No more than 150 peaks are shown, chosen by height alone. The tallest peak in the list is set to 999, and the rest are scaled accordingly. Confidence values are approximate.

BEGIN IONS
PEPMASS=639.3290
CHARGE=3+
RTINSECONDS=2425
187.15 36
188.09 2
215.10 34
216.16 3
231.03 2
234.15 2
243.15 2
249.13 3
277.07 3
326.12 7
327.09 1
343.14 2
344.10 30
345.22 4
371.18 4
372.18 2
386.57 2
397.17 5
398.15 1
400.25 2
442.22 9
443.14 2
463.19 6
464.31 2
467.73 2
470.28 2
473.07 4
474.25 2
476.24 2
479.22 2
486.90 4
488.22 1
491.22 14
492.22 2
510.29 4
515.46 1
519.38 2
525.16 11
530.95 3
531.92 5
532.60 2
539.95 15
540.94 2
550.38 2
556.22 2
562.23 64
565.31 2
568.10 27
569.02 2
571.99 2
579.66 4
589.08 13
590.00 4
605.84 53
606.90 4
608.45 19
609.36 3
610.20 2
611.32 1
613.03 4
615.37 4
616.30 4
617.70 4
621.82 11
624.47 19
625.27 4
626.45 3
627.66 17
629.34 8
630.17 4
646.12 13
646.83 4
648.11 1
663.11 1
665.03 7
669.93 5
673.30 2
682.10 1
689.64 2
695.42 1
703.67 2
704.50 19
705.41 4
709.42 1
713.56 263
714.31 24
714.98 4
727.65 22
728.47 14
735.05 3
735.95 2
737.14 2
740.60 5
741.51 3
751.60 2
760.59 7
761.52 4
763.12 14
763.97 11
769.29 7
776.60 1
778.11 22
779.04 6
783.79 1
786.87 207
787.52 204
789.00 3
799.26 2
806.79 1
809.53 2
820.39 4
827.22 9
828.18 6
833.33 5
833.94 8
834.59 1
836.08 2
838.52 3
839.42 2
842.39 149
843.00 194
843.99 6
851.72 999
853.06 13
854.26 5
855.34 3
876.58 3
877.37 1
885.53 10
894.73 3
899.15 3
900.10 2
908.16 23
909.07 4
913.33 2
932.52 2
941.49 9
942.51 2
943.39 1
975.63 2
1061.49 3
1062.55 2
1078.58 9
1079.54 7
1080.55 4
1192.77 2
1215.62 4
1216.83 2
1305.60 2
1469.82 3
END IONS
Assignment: TLEFPIHHSNVMLYSK
Assignment confidence: 99%
Alternative assignments: n/a
Molecular formula: C88H134N22O24S
Theoretical neutral mass: 1914.9662 Da
Error: -0.5 ppm
Intensity explained: 63%
Protein: KOW domain-containing protein (CHLRE_16g652550v5, A8J9D9)
Residues: 125-140
Neutral mass: 1914.965 Da
Stretches of unproven order: P5-K16
Labelled peaks: y14++ = 851.72; y12++ = 713.56; y13++ = 786.87; b14++ or y14-H2O++ = 842.39; y15+++ = 605.84; a2 = 187.15; b2 = 215.10; b3 = 344.10; y14+++ = 568.10; y15++ = 908.16; y13-H2O++ = 778.11

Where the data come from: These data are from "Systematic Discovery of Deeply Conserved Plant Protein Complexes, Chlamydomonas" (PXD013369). The biological source of the sample is Chlamydomonas reinhardtii. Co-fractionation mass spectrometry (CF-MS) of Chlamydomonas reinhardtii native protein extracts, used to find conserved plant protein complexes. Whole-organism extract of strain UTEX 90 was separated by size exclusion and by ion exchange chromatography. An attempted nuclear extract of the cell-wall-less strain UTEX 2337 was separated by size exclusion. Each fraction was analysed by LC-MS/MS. Sample conditions: run type: fraction series; material: whole cells; fraction: 50. The sample was digested using trypsin. Precursors were fragmented using CID. Expect fragment mass errors of up to 0.5 m/z.